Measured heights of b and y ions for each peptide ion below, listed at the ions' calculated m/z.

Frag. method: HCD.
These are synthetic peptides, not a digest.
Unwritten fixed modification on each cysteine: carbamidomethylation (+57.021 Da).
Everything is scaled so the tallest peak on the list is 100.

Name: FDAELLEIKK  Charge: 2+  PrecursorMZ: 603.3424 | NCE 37
• (147.113, 20) "y1"
• (263.103, 100) "b2"
• (275.208, 42) "y2"
• (334.140, 25) "b3"
• (388.292, 31) "y3"
• (463.182, 10) "b4"
• (472.295, 3) "y8++"
• (517.334, 22) "y4"
• (529.808, 2) "y9++"
• (576.266, 3) "b5"
• (630.419, 32) "y5"
• (689.350, 1) "b6"
• (743.503, 35) "y6"
• (872.545, 17) "y7"
• (943.582, 30) "y8"
• (1058.609, 22) "y9"

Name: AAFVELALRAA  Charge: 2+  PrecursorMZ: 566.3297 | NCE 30
• (143.081, 10) "b2"
• (161.092, 4) "y2"
• (290.150, 53) "b3"
• (317.193, 15) "y3"
• (389.218, 8) "b4"
• (430.277, 20) "y4"
• (501.314, 40) "y5"
• (518.261, 4) "b5"
• (614.398, 53) "y6"
• (631.345, 5) "b6"
• (743.441, 100) "y7"
• (842.509, 44) "y8"
• (971.567, 5) "b9"
• (989.578, 11) "y9"

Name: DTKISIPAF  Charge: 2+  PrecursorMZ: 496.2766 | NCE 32
• (166.086, 100) "y1"
• (217.082, 4) "b2"
• (237.123, 18) "y2"
• (334.176, 82) "y3"
• (345.177, 9) "b3"
• (378.219, 3) "b7++"
• (447.260, 3) "y4"
• (458.261, 21) "b4"
• (545.293, 34) "b5"
• (658.377, 80) "b6"
• (755.430, 1) "b7"
• (775.471, 3) "y7"
• (826.467, 11) "b8"

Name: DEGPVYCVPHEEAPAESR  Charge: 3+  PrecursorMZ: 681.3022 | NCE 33
• (175.119, 17) "y1"
• (245.077, 37) "b2"
• (262.151, 25) "y2"
• (280.145, 2) "y5++"
• (302.098, 12) "b3"
• (391.194, 2) "y3"
• (399.151, 6) "b4"
• (462.231, 3) "y4"
• (498.219, 2) "b5"
• (513.236, 35) "y9++"
• (559.283, 30) "y5"
• (561.762, 100) "y10++"
• (611.297, 14) "y11++"
• (630.321, 20) "y6"
• (691.312, 21) "y12++"
• (759.363, 22) "y7"
• (772.844, 57) "y13++"
• (822.378, 15) "y14++"
• (870.904, 8) "y15++"
• (888.406, 26) "y8"
• (899.415, 10) "y16++"
• (1025.465, 11) "y9"
• (1122.517, 83) "y10"
• (1221.586, 5) "y11"
• (1381.616, 2) "y12"

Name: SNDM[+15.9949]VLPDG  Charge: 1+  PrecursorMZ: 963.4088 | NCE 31
• (288.119, 51) "y3"
• (317.109, 42) "b3"
• (401.203, 36) "y4"
• (464.145, 92) "b4"
• (563.213, 100) "b5"
• (676.297, 30) "b6"

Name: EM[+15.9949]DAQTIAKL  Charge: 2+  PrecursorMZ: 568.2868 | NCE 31
• (132.102, 19) "y1"
• (260.197, 100) "y2"
• (277.085, 19) "b2"
• (331.234, 65) "y3"
• (444.318, 27) "y4"
• (463.149, 9) "b4"
• (545.366, 38) "y5"
• (673.424, 31) "y6"
• (692.256, 7) "b6"
• (744.461, 26) "y7"
• (859.488, 76) "y8"
• (1006.524, 28) "y9"

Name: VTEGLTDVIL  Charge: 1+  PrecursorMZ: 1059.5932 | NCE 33
• (201.123, 18) "b2"
• (330.166, 18) "b3"
• (387.187, 55) "b4"
• (500.271, 45) "b5"
• (601.319, 19) "b6"
• (716.346, 100) "b7"
• (815.415, 51) "b8"